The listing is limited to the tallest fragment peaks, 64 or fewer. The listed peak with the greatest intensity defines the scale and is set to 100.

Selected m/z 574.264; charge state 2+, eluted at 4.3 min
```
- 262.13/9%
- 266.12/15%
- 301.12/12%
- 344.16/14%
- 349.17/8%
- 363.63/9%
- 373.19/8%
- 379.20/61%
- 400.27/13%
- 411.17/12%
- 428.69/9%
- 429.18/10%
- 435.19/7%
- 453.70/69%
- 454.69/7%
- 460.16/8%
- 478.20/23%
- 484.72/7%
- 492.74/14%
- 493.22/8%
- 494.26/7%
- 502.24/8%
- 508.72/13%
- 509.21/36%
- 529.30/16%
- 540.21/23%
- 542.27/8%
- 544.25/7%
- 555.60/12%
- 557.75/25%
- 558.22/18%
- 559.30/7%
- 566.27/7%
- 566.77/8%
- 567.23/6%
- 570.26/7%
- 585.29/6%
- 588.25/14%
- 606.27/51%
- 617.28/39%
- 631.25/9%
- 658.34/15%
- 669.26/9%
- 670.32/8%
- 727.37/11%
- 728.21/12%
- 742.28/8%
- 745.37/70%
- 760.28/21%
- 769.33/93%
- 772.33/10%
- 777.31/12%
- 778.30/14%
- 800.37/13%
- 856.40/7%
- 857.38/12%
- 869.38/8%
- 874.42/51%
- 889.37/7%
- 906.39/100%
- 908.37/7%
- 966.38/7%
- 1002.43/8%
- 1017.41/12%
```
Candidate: LQHYQESDK, 0.99
Modified residues: none; Elemental formula: C49H74N14O18; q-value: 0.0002; Order not shown by the fragments: L1-Q2, D8-K9
Labelled peaks: 262.13: y2, 349.17: y3, 478.20: y4, 606.27: y5, 769.33: y6, 906.39: y7, 453.70: y7++, 379.20: b3, 542.27: b4, 670.32: b5, 588.25: y5-H2O, 889.37: y7-NH3, 1017.41: y8-NH3, 508.72: y8-H2O++, 509.21: y8-NH3++, 869.38: b7-NH3, 435.19: b7-NH3++, 266.12: internal-QH, 429.18: internal-QHY, 460.16: internal-QESD, 558.22: internal-HYQE

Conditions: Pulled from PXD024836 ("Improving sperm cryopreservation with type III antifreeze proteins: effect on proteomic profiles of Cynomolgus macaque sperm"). Recorded for this sample: organism: Macaca fascicularis; material: sperm. Proteolysis was carried out with trypsin. Instrument | timsTOF Pro.